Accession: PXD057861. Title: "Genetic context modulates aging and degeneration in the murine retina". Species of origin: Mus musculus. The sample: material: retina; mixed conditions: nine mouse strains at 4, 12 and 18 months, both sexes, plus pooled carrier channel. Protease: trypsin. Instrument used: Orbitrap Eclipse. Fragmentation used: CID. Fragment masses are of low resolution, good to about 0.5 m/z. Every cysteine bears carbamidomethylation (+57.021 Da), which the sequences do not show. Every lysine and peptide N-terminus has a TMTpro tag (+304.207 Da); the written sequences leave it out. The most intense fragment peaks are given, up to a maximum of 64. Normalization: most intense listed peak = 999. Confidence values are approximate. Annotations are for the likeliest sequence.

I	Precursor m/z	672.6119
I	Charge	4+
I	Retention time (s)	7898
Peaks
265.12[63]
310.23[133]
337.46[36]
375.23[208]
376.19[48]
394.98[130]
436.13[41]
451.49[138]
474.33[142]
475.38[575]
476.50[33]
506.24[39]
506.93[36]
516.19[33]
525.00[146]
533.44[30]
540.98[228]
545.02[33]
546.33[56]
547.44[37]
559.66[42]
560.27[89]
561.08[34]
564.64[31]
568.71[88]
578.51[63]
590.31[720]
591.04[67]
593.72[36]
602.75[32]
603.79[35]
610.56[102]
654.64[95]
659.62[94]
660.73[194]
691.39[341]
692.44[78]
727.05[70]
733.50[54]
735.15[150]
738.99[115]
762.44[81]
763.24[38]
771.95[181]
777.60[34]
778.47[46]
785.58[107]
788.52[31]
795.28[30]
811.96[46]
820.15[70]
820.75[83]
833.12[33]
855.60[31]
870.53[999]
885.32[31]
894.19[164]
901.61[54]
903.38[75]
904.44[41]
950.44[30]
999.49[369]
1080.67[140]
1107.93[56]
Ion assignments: 375.23 = y3; 376.19 = y3 iso1; 394.98 = y7++ or b5++; 451.49 = b6++; 474.33 = y4; 525.00 = b7++; 560.27 = b3-H2O or y10++; 578.51 = b3; 610.56 = y11++; 659.62 = y6 or y12++; 691.39 = b4; 692.44 = b4 iso1; 733.50 = y13++; 735.15 = b11++; 785.58 = b12++; 820.75 = y15++; 894.19 = y16++; 901.61 = b6; 903.38 = y8; 904.44 = y8 iso1; 999.49 = y18++
Sequence: SVSLPIFSSFVTSQDENAVSLR, 0.99
PTMs: only the fixed ones; Chemical formula: C113[13C]7H192N28[15N]2O39; Precursor error: +1.7 ppm; Bonds covered: 10 of 21; Measured neutral mass: 2686.418 Da